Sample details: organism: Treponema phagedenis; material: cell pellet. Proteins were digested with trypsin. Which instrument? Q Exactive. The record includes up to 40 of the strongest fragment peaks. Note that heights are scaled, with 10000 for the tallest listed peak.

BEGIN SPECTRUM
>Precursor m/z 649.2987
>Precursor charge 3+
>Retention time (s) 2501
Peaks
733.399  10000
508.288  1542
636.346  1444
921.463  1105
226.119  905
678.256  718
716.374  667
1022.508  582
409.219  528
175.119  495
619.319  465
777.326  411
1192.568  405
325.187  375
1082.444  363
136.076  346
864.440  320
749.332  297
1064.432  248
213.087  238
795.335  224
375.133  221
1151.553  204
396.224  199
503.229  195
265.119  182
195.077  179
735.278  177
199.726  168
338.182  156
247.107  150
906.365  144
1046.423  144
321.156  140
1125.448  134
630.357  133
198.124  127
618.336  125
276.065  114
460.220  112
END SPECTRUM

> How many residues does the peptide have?
Length: 16 residues.

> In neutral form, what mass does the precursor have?
Applying (m/z − 1.00728) × 3 yields 1944.874 Da.

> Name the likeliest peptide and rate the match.
EYKC(cam)DVETGMPQVAYR [99%]

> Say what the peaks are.
175.119 y1, 338.182 y2, 409.219 y3, 508.288 y4, 636.346 y5, 733.399 y6, 864.440 y7, 921.463 y8, 1022.508 y9, 1151.553 y10, 795.335 b6, 1082.444 b9, 321.156 y2-17, 619.319 y5-17, 716.374 y6-17, 678.256 b5-18, 777.326 b6-18, 906.365 b7-18, 1064.432 b9-18, 265.119 a2, 198.124 int PQ-28, 226.119 int PQ, 276.065 int C(cam)D, 325.187 int PQV, 375.133 int C(cam)DV, 396.224 int PQVA, 503.229 int KC(cam)DV, 136.076 immonium Y

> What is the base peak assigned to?
The ion y6 accounts for m/z 733.399: the last 6 residues (PQVAYR), charge 1+.